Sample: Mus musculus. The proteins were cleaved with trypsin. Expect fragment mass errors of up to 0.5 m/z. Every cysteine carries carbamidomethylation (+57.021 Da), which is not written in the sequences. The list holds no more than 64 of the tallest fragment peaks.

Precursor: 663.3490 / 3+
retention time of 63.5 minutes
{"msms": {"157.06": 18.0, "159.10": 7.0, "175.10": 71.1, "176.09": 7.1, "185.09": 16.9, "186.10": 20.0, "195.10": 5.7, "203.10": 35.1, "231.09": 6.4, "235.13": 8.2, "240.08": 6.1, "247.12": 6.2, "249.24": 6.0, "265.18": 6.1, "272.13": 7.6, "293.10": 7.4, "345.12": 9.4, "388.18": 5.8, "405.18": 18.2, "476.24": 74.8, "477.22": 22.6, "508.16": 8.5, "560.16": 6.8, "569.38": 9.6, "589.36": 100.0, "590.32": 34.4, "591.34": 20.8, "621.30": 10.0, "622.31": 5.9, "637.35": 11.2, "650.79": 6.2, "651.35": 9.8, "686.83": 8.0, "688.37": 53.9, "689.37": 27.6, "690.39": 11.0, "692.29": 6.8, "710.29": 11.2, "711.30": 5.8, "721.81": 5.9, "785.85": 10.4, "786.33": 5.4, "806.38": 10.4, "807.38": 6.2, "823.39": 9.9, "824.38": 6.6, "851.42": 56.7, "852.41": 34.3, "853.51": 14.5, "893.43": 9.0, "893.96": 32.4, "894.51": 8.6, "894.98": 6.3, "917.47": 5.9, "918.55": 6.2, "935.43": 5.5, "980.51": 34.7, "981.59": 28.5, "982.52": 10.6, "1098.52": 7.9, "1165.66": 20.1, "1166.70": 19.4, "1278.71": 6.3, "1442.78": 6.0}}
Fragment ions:
157.06 → y1-H2O
175.10 → y1
185.09 → b2-H2O
186.10 → b2-NH3
203.10 → b2
272.13 → b3-H2O
388.18 → y3-NH3
405.18 → y3
476.24 → y4
477.22 → y4 isotope
569.38 → b10++
589.36 → y5
590.32 → y5 isotope
650.79 → b11++
688.37 → y6
689.37 → y6 isotope
692.29 → b6-H2O
710.29 → b6
711.30 → b6 isotope
785.85 → y13++
806.38 → b7-NH3
807.38 → b7-NH3 isotope
823.39 → b7
824.38 → b7 isotope
851.42 → y7
852.41 → y7 isotope
893.96 → y15++
980.51 → y8
1165.66 → y10
1278.71 → y11
Likeliest peptide: TTSEKYLGKEYVIATER
Chance of being right: 0.99
PTMs: none
Elemental formula: C88H142N22O30
Taxon: Mus musculus
Observed mass: 1987.025 Da
Stretches of unproven order: S3-E4, K5-Y6, G8-K9, T15-E16